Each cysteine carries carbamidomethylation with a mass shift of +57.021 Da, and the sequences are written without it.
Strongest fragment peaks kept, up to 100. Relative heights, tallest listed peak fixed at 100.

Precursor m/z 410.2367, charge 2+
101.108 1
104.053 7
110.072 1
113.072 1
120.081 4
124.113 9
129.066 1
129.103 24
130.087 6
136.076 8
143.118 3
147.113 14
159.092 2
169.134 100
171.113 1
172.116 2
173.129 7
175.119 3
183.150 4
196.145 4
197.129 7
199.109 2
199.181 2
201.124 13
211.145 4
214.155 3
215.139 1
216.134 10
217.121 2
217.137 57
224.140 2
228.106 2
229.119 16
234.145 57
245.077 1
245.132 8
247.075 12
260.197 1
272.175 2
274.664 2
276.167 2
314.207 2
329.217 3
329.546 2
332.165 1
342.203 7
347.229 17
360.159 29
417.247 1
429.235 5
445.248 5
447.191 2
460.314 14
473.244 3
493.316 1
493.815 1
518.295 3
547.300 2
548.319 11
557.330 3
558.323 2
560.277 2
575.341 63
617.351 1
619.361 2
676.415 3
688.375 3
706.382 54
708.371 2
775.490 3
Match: LMDLISK (95%)
Formula: C36H66N8O11S; Calculated mass: 818.4572 Da; Mass error: +2.0 ppm; Explained intensity: 67%; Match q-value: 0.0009; Precursor neutral mass: 818.459 Da; Order not fixed by the main ion series: none
Ion assignments:
147.113,y1
234.145,y2
347.229,y3
460.314,y4
575.341,y5
706.382,y6
245.132,b2
360.159,b3
473.244,b4
129.103,y1-H2O
130.087,y1-NH3
216.134,y2-H2O
217.121,y2-NH3
329.217,y3-H2O
557.330,y5-H2O
688.375,y6-H2O
217.137,a2
332.165,a3
445.248,a4
173.129,int(IS-CO)
201.124,int(IS)
229.119,int(DL)
247.075,int(MD)
314.207,int(LIS)
342.203,int(DLI)
429.235,int(DLIS)
101.108,imm K
104.053,imm M

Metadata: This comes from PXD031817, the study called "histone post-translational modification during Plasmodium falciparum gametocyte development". The sample is from Plasmodium falciparum 3D7. Conditions of this sample: strain: 3D7; material: gametocytes; extract: acid-extracted histones, in-gel digest. Peptides were generated by digestion with trypsin. The measurements were made on Q Exactive Plus.